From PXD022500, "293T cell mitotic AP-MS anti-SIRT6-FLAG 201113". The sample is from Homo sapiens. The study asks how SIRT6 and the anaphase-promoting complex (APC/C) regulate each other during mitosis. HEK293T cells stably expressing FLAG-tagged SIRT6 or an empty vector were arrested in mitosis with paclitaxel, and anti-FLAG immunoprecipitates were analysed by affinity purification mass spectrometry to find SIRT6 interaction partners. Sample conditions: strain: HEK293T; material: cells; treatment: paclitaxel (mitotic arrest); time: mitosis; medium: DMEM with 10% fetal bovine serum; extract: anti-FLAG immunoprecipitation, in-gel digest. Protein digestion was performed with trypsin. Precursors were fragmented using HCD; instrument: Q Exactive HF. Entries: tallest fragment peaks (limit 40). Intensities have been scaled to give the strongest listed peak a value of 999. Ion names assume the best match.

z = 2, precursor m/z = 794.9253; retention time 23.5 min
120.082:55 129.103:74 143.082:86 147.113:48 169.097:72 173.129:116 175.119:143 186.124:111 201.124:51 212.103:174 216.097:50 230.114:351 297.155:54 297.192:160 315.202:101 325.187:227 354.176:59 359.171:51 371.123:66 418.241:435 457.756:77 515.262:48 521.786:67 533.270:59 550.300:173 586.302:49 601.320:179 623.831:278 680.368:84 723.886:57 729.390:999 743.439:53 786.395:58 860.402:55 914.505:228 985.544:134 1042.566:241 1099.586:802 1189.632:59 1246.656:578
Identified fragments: 175.12 -> y1 +R, 418.24 -> y4 +TAA, 533.27 -> y5 +D, 729.39 -> y7 +PV, 914.51 -> y8 +K[Carbamidomethyl], 457.76 -> y8²⁺, 985.54 -> y9 +A, 1042.57 -> y10 +G, 521.79 -> y10²⁺, 1099.59 -> y11 +G, 550.30 -> y11²⁺, 1246.66 -> y12 +F, 623.83 -> y12²⁺, 680.37 -> y13²⁺ +I, 723.89 -> y14²⁺ +S, 143.08 -> b2 +AA, 230.11 -> b3 +S, 515.26 -> y5-H2O, 212.10 -> b3-H2O, 325.19 -> b4-H2O, 173.13 -> internal SI-CO, 201.12 -> internal SI, 120.08 -> imm(F)
Peptide candidates:
1) AASIFGGAK[Carbamidomethyl]PVDTAAR (75%)
2) none of these (25%)